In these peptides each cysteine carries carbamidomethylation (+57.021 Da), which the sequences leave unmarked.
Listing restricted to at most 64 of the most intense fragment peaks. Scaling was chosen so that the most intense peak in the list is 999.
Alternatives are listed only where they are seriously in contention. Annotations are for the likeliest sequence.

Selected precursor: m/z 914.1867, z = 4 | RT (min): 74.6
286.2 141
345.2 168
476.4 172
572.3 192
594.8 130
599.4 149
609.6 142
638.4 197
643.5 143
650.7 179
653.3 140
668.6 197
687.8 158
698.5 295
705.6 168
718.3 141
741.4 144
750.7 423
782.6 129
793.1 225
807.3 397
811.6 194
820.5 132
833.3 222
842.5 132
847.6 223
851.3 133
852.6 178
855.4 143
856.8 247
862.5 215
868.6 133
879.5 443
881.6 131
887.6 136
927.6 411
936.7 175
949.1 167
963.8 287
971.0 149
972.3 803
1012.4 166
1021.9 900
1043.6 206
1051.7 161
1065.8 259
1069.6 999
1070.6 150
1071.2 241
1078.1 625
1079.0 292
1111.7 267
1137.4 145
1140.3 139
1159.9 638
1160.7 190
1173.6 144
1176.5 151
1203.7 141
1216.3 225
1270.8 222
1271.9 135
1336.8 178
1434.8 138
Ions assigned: y4 (476.4), b15 2+ (750.7), b16 2+ (807.3), b17-H2O 2+ (847.6), y14 2+ or b9-H2O (879.5), y23 3+ (881.6), b19 2+ (949.1), y16 2+ (972.3), b10 (1012.4), y17 2+ (1021.9), b11 (1069.6), b11 isotope (1070.6), y18 2+ (1078.1), y19 2+ (1159.9), y20 2+ (1216.3), y10 (1270.8), y10 isotope (1271.9)
Leading candidate: SLGPHSCSAN[Deamidated]GPGLYLVQGPNLYCYKDVEELSK (confidence 0.80)

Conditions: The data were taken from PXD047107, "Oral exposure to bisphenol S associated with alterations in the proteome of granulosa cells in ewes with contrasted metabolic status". The sample originates from Ovis aries. Sample conditions: strain: Ile-de-France; material: granulosa cells from preovulatory follicles; fraction: gel band 2. Enzymatic digestion was performed using trypsin. The mass spectrometer used for acquisition was LTQ Orbitrap Velos. Expect fragment mass errors of up to 0.5 m/z.